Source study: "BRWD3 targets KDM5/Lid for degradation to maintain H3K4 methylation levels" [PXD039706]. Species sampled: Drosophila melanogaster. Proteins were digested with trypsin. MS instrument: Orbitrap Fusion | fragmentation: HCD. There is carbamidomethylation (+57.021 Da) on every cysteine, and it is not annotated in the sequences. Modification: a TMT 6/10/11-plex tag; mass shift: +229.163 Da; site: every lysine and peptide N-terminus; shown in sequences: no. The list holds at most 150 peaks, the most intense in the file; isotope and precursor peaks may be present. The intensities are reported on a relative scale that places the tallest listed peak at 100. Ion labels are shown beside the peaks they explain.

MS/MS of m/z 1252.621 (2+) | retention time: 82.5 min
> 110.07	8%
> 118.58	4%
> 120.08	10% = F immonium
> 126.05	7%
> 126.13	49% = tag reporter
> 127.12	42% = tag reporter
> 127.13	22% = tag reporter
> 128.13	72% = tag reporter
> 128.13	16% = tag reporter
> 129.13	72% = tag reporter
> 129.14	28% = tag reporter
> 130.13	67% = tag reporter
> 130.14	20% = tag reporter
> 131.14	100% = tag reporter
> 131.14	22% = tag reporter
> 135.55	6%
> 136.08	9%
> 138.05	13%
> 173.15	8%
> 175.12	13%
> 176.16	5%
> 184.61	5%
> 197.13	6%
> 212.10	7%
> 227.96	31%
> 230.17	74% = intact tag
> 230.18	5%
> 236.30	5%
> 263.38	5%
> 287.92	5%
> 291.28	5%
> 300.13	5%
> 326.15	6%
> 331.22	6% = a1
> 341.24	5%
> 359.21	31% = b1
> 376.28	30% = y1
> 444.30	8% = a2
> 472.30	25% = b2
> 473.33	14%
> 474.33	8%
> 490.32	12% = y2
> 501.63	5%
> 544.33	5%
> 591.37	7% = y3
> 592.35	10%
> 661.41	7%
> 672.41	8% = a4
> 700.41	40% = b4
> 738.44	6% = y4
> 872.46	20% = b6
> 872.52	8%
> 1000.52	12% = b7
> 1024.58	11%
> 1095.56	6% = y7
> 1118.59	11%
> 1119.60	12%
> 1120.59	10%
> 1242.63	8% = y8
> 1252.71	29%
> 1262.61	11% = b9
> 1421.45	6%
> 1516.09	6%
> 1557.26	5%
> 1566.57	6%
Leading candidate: EILDGDQFDFNNEFTNK [0.99]
PTMs: only the fixed ones
Formula: C106[13C]8H168N24[15N]2O37
Calculated mass: 2503.2273 Da
Intensity explained: 72%
Bond coverage: 11 of 16
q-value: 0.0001
Protein match: Cullin-4A (Cul4, Q5BI50)
Protein's organism: Drosophila melanogaster